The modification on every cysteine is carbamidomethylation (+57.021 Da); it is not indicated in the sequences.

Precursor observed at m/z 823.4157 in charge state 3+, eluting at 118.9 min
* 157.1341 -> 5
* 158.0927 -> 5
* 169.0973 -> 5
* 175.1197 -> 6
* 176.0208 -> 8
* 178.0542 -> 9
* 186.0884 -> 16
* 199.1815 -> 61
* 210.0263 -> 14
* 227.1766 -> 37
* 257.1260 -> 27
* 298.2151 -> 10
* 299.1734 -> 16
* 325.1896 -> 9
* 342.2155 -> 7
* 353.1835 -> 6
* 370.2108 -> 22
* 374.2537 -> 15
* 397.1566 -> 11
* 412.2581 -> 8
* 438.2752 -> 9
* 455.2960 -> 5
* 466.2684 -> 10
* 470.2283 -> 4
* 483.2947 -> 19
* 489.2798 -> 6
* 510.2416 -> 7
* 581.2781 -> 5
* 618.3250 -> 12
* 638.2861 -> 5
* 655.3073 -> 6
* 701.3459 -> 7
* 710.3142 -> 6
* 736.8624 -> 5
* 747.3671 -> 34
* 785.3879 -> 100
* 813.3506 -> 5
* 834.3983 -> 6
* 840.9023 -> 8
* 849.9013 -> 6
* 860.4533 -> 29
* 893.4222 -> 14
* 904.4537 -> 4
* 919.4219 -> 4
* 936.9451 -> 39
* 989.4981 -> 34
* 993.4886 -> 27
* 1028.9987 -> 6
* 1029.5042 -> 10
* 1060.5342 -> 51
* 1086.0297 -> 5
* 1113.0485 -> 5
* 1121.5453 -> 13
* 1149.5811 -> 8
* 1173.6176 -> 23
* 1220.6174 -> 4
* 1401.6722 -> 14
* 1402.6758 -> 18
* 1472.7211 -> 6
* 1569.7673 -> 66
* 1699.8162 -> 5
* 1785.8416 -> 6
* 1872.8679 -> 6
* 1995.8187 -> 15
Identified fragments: nothing assigned
First choice: no confident match

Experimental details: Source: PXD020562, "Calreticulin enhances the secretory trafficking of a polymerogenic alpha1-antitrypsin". Species sampled: Homo sapiens. Recorded for this sample: strain: Huh7.5; material: hepatoma cells; treatment: transfected with eYFP-ATZ; extract: GFP-Trap pull-down of eYFP-ATZ. Digestion of the proteins employed trypsin. Note that fragmentation was by HCD.